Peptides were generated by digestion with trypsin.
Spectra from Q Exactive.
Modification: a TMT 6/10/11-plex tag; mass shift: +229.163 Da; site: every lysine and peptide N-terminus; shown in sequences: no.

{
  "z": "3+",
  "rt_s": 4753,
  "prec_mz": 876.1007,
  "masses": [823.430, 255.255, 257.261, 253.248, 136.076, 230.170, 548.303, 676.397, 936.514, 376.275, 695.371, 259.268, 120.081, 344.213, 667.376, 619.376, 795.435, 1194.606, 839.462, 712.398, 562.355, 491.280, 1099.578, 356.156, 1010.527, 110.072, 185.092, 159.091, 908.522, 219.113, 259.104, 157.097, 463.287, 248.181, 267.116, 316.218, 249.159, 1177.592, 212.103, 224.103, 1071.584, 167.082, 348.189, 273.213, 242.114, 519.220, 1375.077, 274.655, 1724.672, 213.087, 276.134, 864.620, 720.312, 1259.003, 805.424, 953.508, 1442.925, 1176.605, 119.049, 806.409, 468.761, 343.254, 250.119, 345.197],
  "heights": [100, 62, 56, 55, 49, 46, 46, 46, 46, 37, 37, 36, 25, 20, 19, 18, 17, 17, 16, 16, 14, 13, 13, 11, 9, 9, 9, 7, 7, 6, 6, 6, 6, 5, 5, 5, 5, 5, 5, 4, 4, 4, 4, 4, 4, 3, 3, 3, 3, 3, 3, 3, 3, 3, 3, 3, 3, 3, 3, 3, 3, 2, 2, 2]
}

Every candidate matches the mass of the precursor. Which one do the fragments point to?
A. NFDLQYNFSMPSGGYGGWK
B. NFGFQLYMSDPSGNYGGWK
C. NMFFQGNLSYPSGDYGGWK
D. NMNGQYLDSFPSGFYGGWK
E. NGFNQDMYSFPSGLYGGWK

B, i.e. NFGFQLYMSDPSGNYGGWK.

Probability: 0.99
Identified fragments:
  823.43 b5
  136.08 imm Y
  230.17 whole tag
  548.30 b3
  676.40 y4
  936.51 b6
  376.28 y1
  695.37 b4
  120.08 imm F
  344.21 b1
  667.38 a4
  619.38 y3
  795.44 a5
  1194.61 y9
  839.46 y5
  562.36 y2
  491.28 b2
  1099.58 b7
  356.16 int(PSGN)
  1010.53 y7
  185.09 int(PS)
  159.09 imm W
  908.52 a6
  259.10 int(SGN)
  157.10 int(PS-CO)
  463.29 a2
  316.22 a1
  1177.59 y9-NH3
  224.10 int(PSG-H2O)
  1071.58 a7
  167.08 int(PS-H2O)
  242.11 int(PSG)
  519.22 int(PSGNY)
  213.09 int(DP)
  276.13 int(FQ)
  805.42 b5-H2O
  953.51 y6
  1176.61 y9-H2O
  806.41 b5-NH3